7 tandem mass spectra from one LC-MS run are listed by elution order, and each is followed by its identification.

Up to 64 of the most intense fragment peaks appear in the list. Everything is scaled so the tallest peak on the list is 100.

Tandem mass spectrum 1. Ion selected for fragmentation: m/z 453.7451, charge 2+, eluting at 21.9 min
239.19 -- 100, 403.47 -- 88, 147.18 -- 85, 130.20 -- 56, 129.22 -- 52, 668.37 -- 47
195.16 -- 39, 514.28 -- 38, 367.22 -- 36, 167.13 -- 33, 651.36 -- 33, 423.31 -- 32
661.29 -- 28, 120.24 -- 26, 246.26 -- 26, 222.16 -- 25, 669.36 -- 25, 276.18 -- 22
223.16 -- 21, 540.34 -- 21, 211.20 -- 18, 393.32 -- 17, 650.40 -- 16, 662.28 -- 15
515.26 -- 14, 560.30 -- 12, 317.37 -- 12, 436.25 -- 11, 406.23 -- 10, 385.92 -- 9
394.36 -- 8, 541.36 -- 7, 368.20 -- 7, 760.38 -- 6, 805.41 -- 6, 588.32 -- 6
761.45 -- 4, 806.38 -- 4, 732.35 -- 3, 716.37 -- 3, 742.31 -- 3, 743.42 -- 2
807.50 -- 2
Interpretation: THQFFVK - 99%
PTMs: none; Error: -0.3 ppm; Matched intensity: 69%; Protein: Serine/threonine-protein kinase MRCK alpha (CDC42BPA, Q5VT25)
Ion assignments: 147.18 is y1 | 246.26 is y2 | 393.32 is y3 | 540.34 is y4 | 668.37 is y5 | 805.41 is y6 | 403.47 is y6++ | 239.19 is b2 | 367.22 is b3 | 514.28 is b4 | 661.29 is b5 | 760.38 is b6 | 129.22 is y1-H2O | 650.40 is y5-H2O | 222.16 is b2-NH3 | 742.31 is b6-H2O | 211.20 is a2 | 732.35 is a6 | 120.24 is imm F | 368.20 is b3 isotope | 515.26 is b4 isotope | 541.36 is y4 isotope | 662.28 is b5 isotope | 669.36 is y5 isotope | 806.38 is y6 isotope

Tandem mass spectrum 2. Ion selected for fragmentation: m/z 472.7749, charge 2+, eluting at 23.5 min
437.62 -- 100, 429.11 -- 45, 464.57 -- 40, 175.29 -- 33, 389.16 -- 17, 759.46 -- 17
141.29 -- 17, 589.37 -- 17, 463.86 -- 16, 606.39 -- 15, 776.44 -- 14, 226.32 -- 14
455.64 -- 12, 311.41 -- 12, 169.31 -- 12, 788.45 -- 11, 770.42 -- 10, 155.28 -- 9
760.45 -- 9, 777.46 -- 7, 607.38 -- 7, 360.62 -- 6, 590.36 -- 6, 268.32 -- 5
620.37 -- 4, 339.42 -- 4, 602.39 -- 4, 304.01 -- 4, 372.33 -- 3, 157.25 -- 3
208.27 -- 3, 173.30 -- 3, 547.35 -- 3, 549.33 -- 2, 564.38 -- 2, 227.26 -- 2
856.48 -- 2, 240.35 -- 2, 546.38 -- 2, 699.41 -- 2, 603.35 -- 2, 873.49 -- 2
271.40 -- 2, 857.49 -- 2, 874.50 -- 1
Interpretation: APGLGAFRR - 99%
PTMs: none; Error: +0.1 ppm; Matched intensity: 65%; Protein: DNA-dependent protein kinase catalytic subunit (PRKDC, P78527)
Ion assignments: 175.29 is y1 | 549.33 is y4 | 606.39 is y5 | 304.01 is y5++ | 776.44 is y7 | 389.16 is y7++ | 437.62 is y8++ | 169.31 is b2 | 226.32 is b3 | 339.42 is b4 | 770.42 is b8 | 157.25 is y1-H2O | 589.37 is y5-NH3 | 759.46 is y7-NH3 | 856.48 is y8-NH3 | 208.27 is b3-H2O | 141.29 is a2 | 463.86 is p-H2O++ | 590.36 is y5-NH3 isotope | 607.38 is y5 isotope | 760.45 is y7-NH3 isotope | 777.46 is y7 isotope

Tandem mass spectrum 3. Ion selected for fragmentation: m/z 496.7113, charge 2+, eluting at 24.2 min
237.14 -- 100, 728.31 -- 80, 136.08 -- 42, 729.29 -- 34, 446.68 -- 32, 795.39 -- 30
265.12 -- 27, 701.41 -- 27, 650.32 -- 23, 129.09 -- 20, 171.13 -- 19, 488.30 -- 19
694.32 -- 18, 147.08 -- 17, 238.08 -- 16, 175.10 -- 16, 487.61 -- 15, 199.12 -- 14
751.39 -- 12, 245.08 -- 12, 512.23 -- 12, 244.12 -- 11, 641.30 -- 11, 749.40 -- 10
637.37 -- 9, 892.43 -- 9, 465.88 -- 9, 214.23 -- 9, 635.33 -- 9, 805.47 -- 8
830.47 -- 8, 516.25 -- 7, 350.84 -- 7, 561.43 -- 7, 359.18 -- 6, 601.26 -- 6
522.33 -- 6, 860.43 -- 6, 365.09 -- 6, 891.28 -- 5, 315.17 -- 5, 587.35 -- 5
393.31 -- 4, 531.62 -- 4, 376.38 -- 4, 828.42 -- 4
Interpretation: TYSEFCSR - 90%
Protein: Rho guanine nucleotide exchange factor 2 (ARHGEF2, Q92974)
Ion assignments: 175.10 is y1 | 365.09 is y3 | 512.23 is y4 | 641.30 is y5 | 728.31 is y6 | 891.28 is y7 | 446.68 is y7++ | 265.12 is b2 | 244.12 is y2-H2O | 245.08 is y2-NH3 | 237.14 is a2 | 487.61 is p-H2O++ | 136.08 is imm Y | 729.29 is y6 isotope

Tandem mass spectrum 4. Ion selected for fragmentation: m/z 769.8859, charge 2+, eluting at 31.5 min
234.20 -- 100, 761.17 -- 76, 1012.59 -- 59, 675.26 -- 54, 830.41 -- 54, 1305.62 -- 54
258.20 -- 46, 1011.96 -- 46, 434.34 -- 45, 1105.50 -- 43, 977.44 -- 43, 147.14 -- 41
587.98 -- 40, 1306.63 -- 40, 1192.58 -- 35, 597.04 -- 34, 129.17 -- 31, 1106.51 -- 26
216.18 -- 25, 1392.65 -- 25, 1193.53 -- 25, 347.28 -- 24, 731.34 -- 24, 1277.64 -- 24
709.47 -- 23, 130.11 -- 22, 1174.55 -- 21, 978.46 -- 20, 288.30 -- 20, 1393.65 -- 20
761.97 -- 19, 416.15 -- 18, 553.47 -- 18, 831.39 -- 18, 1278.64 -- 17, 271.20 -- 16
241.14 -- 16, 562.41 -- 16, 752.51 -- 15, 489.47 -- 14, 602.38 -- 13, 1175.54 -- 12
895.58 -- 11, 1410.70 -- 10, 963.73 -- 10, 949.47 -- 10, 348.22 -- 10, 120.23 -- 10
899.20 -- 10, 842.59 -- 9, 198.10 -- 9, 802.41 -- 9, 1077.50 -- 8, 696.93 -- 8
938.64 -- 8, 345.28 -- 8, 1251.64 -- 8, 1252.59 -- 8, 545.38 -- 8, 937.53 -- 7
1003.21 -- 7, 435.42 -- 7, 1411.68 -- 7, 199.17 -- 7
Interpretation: MRQGEEVFQSLSK - 99%
PTMs: none; Error: +0.9 ppm; Matched intensity: 70%; Protein: Stalled ribosome sensor GCN1 (GCN1, Q92616)
Ion assignments: 147.14 is y1 | 234.20 is y2 | 347.28 is y3 | 434.34 is y4 | 562.41 is y5 | 709.47 is y6 | 937.53 is y8 | 1251.64 is y11 | 288.30 is b2 | 416.15 is b3 | 602.38 is b5 | 731.34 is b6 | 830.41 is b7 | 977.44 is b8 | 489.47 is b8++ | 1105.50 is b9 | 1192.58 is b10 | 597.04 is b10++ | 1305.62 is b11 | 1392.65 is b12 | 696.93 is b12++ | 129.17 is y1-H2O | 216.18 is y2-H2O | 545.38 is y5-NH3 | 271.20 is b2-NH3 | 1174.55 is b10-H2O | 802.41 is a7 | 949.47 is a8 | 1077.50 is a9 | 1277.64 is a11 | 553.47 is b9++ or y10-H2O++ | 761.17 is p-H2O++ | 120.23 is imm F | 435.42 is y4 isotope | 831.39 is b7 isotope | 978.46 is b8 isotope | 1106.51 is b9 isotope | 1193.53 is b10 isotope | 1306.63 is b11 isotope | 1393.65 is b12 isotope

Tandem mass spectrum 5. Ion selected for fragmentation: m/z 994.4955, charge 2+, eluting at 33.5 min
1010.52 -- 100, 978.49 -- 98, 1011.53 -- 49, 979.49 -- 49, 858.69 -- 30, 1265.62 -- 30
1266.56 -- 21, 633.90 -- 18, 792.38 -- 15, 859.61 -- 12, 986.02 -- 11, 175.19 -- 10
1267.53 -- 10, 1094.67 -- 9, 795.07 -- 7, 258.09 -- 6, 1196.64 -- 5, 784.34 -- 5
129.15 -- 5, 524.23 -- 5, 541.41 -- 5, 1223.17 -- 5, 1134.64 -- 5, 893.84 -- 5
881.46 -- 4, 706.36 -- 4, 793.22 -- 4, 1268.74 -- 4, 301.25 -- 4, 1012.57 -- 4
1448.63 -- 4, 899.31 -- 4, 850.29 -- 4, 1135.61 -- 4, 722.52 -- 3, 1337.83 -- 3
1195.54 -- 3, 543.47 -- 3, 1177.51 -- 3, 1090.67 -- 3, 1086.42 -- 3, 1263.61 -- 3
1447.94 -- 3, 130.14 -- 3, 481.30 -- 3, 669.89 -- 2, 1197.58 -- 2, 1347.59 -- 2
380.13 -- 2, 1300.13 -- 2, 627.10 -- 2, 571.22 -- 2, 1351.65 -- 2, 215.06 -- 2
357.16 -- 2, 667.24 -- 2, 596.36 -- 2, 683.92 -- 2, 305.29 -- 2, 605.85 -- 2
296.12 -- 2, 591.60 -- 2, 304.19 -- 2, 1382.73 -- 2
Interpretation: [+42.0106]-AAPPARADADPSPTSPPTAR - 90%
PTMs: acetylation on the N-terminus; Error: +0.3 ppm; Matched intensity: 56%; Protein: Uridine-cytidine kinase-like 1 (UCKL1, Q9NWZ5)
Ion assignments: 175.19 is y1 | 541.41 is y5 | 1010.52 is y10 | 1196.64 is y12 | 1382.73 is y14 | 792.38 is b8 | 978.49 is b10 | 524.23 is y5-NH3 | 1134.64 is a12 | 793.22 is b8 isotope | 979.49 is b10 isotope | 1011.53 is y10 isotope | 1197.58 is y12 isotope

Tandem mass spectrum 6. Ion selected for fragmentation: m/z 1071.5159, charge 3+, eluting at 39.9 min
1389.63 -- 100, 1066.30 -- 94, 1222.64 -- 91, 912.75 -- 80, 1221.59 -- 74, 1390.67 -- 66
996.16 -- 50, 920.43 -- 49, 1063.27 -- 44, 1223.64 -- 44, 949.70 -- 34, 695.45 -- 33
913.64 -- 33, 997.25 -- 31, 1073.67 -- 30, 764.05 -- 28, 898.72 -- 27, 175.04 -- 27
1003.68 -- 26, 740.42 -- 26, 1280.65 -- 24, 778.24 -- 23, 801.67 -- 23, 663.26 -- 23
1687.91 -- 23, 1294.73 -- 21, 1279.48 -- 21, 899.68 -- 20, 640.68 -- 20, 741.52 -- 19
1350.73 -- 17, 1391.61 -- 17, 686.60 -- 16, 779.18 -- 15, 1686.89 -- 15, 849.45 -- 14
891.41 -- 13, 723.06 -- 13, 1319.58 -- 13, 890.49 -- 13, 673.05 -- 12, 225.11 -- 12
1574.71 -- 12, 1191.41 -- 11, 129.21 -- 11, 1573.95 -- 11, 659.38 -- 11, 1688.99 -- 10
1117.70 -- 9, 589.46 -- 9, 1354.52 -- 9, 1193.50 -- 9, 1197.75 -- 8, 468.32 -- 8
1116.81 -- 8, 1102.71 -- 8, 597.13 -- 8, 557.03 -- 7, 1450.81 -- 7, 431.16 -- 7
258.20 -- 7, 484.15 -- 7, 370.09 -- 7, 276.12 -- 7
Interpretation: ALYLQQRPEDETELHPTLNADDQECKR - 90%
Protein: Serine-protein kinase ATM (ATM, Q13315)
Ion assignments: 175.04 is y1 | 663.26 is y5 | 778.24 is y6 | 1191.41 is y10 | 1389.63 is y12 | 695.45 is y12++ | 764.05 is y13++ | 589.46 is b5 | 723.06 is b12++ | 1686.89 is b14 | 912.75 is b15++ | 779.18 is y6 isotope | 1390.67 is y12 isotope

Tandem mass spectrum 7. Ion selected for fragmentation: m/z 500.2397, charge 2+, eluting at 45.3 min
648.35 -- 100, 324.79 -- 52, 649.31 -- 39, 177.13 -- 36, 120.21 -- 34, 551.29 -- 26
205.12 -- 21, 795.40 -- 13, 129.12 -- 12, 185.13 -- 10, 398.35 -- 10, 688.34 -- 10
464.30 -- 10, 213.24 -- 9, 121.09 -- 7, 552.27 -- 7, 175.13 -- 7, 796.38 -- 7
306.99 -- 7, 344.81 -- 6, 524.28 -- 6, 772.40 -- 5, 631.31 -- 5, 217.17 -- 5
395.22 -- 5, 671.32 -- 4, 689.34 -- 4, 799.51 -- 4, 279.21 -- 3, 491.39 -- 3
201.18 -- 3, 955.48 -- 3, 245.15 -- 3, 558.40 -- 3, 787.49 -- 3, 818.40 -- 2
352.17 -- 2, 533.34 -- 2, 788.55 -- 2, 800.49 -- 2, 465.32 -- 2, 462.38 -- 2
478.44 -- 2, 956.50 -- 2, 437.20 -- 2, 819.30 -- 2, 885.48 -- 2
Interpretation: GFFPSSCVR - 90%
Protein: Dynamin-binding protein (DNMBP, Q6XZF7)
Ion assignments: 175.13 is y1 | 464.30 is y4 | 551.29 is y5 | 648.35 is y6 | 324.79 is y6++ | 795.40 is y7 | 398.35 is y7++ | 205.12 is b2 | 352.17 is b3 | 533.34 is y5-H2O | 631.31 is y6-NH3 | 177.13 is a2 | 491.39 is p-H2O++ | 120.21 is imm F | 465.32 is y4 isotope | 552.27 is y5 isotope | 649.31 is y6 isotope | 796.38 is y7 isotope

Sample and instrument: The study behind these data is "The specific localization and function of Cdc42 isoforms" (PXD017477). The biological material was derived from Homo sapiens. The study asks whether the two splice isoforms of CDC42, the ubiquitous (CDC42u) and the brain isoform (CDC42b), bind different partners. GFP-tagged constitutively active forms of each isoform, and a GFP-only control, were expressed in HEK cells and pulled down with GFP-Trap beads. Co-precipitated proteins were identified by LC-MS/MS with 4 replicates per condition. Experimental condition: strain: HEK; material: cell lysate; extract: GFP-Trap immunoprecipitation, on-bead trypsin/LysC digest; time: 2 days after transfection. For digestion, trypsin was used. MS2 spectra: HCD, acquired on Orbitrap Fusion. Fragment masses are of low resolution, good to about 0.5 m/z.